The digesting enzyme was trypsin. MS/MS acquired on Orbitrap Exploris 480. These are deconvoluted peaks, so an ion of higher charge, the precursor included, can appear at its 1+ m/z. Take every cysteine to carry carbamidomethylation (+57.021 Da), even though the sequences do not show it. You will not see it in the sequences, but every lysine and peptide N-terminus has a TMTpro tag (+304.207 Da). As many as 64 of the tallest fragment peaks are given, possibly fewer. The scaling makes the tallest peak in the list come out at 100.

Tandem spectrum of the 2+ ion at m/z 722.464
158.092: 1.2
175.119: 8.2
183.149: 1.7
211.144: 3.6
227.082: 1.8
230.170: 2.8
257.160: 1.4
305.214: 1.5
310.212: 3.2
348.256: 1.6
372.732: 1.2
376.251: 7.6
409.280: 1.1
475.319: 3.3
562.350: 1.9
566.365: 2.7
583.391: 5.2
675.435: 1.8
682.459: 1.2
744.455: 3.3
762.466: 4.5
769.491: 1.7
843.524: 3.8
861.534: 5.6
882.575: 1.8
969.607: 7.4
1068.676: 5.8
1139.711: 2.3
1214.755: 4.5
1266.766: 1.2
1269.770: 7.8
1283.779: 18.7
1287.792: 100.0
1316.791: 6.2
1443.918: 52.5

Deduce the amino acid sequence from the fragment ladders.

Since the precursor at m/z 722.464 has charge 2+, its neutral mass is 1442.913 Da.

y-ion ladder, read starting at the C-terminus, from H2O plus a proton (19.018):
y1 175.119: +156.101 = R
y ion 583.391: +408.272 = residues left unassigned
y ion 682.459: +99.068 = V
y ion 769.491: +87.032 = S
y ion 882.575: +113.084 = L/I
y ion 969.607: +87.032 = S
y ion 1068.676: +99.069 = V
Taking the last y ion from MH+ leaves 375.24 = A with the terminal +304.21

b ladder, read from the N-terminal end, beginning with a proton (1.007):
b1 376.251: +375.244 = A with the terminal +304.21
b2 475.319: +99.068 = V
b3 562.350: +87.031 = S
b4 675.435: +113.085 = L/I
b5 762.466: +87.031 = S
b6 861.534: +99.068 = V

These singly charged ions give only part of the sequence: AVSLSV<gap 408.272>R. Leu and Ile weigh the same, so both are written L.

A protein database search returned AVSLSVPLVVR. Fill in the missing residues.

408.272 = PLVV (calculated 408.274)
Total: 1442.915 Da calculated, 1442.913 Da from the precursor.

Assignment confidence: confident, 99%
Marked peaks:
y1-17	158.092
y1	175.119
y2-17	257.160
cleaved tag	305.214
internal VPL	310.212
a1	348.256
b1	376.251
internal VPLV	409.280
b2	475.319
b3	562.350
y5-17	566.365
y5	583.391
b4	675.435
y6	682.459
b5-18	744.455
b5	762.466
y7	769.491
b6-18	843.524
b6	861.534
y8	882.575
y9	969.607
y10	1068.676
prec	1443.918